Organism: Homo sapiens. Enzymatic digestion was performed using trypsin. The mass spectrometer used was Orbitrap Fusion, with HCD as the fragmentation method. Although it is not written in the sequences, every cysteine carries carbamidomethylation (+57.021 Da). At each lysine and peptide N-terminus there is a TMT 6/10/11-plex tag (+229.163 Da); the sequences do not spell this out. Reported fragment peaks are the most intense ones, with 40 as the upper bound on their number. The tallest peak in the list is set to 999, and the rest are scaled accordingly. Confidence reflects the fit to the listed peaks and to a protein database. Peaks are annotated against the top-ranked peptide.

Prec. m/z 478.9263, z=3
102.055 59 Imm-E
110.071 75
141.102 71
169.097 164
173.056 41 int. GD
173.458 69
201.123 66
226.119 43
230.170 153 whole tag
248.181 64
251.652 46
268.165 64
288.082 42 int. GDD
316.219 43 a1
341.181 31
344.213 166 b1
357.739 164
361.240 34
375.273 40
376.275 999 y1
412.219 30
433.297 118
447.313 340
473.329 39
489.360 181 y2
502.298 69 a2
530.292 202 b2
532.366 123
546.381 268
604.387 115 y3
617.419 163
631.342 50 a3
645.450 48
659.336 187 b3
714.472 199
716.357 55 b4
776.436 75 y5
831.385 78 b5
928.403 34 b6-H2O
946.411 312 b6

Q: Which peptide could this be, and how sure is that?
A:
#1 NWEGDDIK, 99%

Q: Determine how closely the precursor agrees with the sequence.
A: The calculated m/z comes out at 478.9258, for an error of +1.0 ppm.

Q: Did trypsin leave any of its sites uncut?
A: None.